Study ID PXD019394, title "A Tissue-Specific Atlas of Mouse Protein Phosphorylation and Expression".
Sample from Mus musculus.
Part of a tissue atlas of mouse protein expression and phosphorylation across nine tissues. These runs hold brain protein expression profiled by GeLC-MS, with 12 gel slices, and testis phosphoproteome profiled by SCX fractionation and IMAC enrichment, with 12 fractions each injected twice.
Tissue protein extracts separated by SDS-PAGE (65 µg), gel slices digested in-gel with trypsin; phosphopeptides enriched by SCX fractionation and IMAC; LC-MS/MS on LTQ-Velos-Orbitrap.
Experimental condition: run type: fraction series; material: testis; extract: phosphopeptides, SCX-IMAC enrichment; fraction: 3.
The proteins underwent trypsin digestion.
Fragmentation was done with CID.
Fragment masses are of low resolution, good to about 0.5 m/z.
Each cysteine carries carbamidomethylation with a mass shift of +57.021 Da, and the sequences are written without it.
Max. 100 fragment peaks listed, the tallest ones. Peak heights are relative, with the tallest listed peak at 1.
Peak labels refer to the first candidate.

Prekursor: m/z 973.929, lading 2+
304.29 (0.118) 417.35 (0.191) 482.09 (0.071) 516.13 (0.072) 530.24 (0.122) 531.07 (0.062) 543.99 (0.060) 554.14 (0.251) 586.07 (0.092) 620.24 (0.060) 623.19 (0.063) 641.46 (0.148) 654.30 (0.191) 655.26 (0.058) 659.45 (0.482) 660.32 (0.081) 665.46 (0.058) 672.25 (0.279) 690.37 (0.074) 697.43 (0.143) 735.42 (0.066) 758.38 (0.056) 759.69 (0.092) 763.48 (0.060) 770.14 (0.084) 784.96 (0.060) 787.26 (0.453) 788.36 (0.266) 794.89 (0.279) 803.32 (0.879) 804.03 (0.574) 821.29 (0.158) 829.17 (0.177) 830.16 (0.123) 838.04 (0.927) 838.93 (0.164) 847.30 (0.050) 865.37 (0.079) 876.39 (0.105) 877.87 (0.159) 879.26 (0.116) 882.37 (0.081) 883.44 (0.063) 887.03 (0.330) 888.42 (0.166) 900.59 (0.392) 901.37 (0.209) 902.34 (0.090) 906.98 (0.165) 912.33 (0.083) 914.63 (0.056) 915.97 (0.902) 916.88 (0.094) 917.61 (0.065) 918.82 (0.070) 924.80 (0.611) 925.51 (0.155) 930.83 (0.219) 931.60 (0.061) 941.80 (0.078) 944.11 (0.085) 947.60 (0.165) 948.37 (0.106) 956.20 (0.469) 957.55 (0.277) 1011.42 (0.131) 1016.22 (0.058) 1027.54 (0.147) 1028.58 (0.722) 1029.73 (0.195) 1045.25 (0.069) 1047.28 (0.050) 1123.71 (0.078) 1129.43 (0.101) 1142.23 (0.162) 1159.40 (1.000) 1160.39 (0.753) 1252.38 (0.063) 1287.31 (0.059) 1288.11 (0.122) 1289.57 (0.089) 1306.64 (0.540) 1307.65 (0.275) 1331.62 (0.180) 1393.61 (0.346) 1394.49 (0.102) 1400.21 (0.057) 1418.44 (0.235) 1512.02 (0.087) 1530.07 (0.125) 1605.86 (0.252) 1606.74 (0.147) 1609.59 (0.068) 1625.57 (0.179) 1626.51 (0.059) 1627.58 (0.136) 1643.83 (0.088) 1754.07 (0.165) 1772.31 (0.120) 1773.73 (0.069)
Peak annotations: 304.29: y2, 417.35: y3, 530.24: y4, 659.45: y5, 787.26: y6, 900.59: y7, 1028.58: y8, 1159.40: y9, 1306.64: y10, 1393.61: y11, 697.43: y11(2+), 1605.86: y13, 803.32: y13(2+), 887.03: y14(2+), 554.14: b5, 1047.28: b9, 1643.83: b14, 1289.57: y10-17, 838.04: y14-98(2+), 623.19: b6-18, 690.37: b7-98, 770.14: b7-18, 821.29: b8-98, 1625.57: b14-18, 641.46: y5-18 or b6, 924.80: prec-98(2+), 660.32: y5+i, 1029.73: y8+i, 1307.65: y10+i, 1394.49: y11+i, 1606.74: y13+i, 1626.51: b14-18+i
Interpretation: SSS[Phospho]PDSFMQLQELLER, 95%
Modifications: phosphorylation on S3 | Chemical formula: C79H128N21O32PS | Calculated mass: 1945.8493 Da | Intensity explained: 49% | Backbone bonds with an ion: 12 of 15 | Protein match: BEN domain containing 2 (Bend2, A0A140LIQ5) | Location: 110-125 | Precursor neutral mass: 1945.843 Da